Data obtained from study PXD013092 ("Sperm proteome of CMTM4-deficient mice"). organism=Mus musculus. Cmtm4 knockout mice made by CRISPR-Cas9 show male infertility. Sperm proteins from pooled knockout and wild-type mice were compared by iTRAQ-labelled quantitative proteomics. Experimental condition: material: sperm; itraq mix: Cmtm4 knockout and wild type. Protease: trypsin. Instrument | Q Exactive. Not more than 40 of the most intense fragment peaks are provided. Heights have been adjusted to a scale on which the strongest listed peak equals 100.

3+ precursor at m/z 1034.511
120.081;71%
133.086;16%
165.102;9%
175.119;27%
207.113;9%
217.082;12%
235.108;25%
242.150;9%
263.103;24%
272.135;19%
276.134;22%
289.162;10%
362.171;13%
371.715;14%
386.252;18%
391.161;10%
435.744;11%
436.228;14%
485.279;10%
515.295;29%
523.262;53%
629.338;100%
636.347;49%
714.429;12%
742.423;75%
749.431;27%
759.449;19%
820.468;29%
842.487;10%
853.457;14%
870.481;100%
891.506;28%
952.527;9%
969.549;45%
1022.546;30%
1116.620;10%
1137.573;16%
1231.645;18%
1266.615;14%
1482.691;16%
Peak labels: 120.081: immonium F, 175.119: y1, 207.113: internal SF-28, 217.082: internal SE, 235.108: internal SF, 242.150: internal LQ, 263.103: internal FD, 272.135: y2-17, 276.134: internal FQ, 289.162: y2, 362.171: internal VFD, 386.252: b2, 391.161: internal DFQ, 436.228: y3, 515.295: b3, 523.262: y4, 629.338: b4, 636.347: y5, 714.429: a5, 742.423: b5, 749.431: y6, 820.468: y7, 842.487: a6, 853.457: b6-17, 870.481: b6, 891.506: y8, 952.527: b7-17, 969.549: b7, 1022.546: y9, 1116.620: b8, 1137.573: y10, 1231.645: b9, 1266.615: y11, 1482.691: y13
Putative IDs:
#1 [+144.1021]-IQENLQVFDFQLSEEDMAAILSFNR [0.50]
#2 [+144.1021]-IQENIQVFDFQLSEEDMAAILSFNR [0.50]
The I/L forms fit the peaks equally well.
Measured neutral mass: 3100.511 Da